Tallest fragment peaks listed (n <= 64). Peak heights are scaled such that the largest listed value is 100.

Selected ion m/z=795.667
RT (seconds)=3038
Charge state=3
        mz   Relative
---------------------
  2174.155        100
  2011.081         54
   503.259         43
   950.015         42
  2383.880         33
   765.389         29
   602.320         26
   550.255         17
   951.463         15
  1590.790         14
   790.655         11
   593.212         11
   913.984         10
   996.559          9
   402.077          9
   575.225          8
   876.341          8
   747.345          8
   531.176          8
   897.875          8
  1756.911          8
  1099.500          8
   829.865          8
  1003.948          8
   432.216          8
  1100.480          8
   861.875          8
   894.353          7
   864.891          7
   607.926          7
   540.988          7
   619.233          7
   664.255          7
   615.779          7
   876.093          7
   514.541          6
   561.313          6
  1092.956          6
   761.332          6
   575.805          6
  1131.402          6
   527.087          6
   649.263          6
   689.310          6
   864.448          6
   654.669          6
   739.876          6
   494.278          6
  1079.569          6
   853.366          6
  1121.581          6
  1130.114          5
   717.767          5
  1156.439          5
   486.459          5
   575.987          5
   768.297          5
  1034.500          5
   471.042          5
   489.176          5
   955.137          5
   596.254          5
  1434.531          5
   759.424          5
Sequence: AENDYATEDFMM[Oxidation]WYVAEQR
Posterior probability: 70%
Could also be: AENDYATEDFM[Oxidation]MWYVAEQR (25%)
Observed mass: 2383.979 Da
Peak identities for the first candidate: 432.22 = y3; 503.26 = y4; 593.21 = b5; 596.25 = int(M[Oxidation]WYV); 602.32 = y5; 664.26 = b6; 765.39 = y6; 876.34 = b8-H2O; 894.35 = b8; 951.46 = y7; 1034.50 = y8-CH4SO; 1092.96 = y17^2; 1156.44 = b10; 1434.53 = b12

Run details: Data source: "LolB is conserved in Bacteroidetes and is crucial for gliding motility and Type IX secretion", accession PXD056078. Material from Flavobacterium johnsoniae was analysed. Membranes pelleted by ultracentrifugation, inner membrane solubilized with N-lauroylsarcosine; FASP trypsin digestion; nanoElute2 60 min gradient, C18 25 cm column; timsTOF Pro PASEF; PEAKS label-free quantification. For digestion, trypsin was used. Instrument: timsTOF Pro.